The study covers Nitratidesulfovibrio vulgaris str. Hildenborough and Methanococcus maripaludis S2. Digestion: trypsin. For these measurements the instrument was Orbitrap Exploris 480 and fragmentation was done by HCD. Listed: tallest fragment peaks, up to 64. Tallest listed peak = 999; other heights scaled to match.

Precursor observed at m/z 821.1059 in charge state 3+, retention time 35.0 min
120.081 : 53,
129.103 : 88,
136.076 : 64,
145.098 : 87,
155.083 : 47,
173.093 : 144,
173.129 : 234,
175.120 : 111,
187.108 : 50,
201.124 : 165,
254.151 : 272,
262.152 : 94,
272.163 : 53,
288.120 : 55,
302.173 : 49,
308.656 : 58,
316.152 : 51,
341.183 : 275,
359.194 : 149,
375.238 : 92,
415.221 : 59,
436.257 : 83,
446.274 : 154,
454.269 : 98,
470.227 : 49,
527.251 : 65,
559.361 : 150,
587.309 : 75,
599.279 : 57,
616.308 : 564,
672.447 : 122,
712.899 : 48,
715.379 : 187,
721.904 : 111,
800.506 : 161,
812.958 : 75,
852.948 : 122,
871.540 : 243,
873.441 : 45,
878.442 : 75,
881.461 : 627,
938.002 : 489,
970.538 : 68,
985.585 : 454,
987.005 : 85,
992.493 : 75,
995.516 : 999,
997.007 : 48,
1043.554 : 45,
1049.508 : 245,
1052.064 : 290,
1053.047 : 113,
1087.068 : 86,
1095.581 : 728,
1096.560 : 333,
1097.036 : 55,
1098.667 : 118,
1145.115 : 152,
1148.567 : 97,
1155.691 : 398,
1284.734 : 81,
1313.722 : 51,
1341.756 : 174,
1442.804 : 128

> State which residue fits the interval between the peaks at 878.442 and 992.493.
The separation is 114.051, consistent with asparagine (N) at residue mass 114.043.

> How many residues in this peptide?
23 residues long.

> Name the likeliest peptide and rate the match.
ATVSIDIGGRPFVVGNYVPNTER
Assignment confidence: 99%

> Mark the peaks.
175.120: y1+ +R
616.308: y5+
308.656: y5++
715.379: y6+ +V
878.442: y7+ +Y
992.493: y8+ +N
1049.508: y9+ +G
1148.567: y10+ +V
852.948: y15++
881.461: y16++ +G
938.002: y17++ +I
995.516: y18++ +D
1052.064: y19++ +I
1095.581: y20++ +S
1145.115: y21++ +V
173.093: b2+ +AT
272.163: b3+ +V
359.194: b4+ +S
587.309: b6+ +ID
970.538: b10+
1313.722: b13+ +PFV
599.279: y5-NH3+
987.005: y18-NH3++
1043.554: y19-NH3++
1087.068: y20-NH3++
155.083: b2-H2O+
254.151: b3-H2O+
341.183: b4-H2O+
454.269: b5-H2O+
145.098: a2+
187.108: internal VS
316.152: internal SID
415.221: internal VSID
120.081: imm(F)
136.076: imm(Y)
Another precursor seems to contribute: SITGEGLNAQILALSR, 2+, precursor 821.97. Ions: b2+ 201.124, y2+ 262.152, b3+ 302.173, y3+ 375.238, y4+ 446.274, y5+ 559.361, y6+ 672.447, y7+ 800.506, y8+ 871.540, y9+ 985.585, y10+ 1098.667, y11+ 1155.691, y12+ 1284.734, y13+ 1341.756, y14+ 1442.804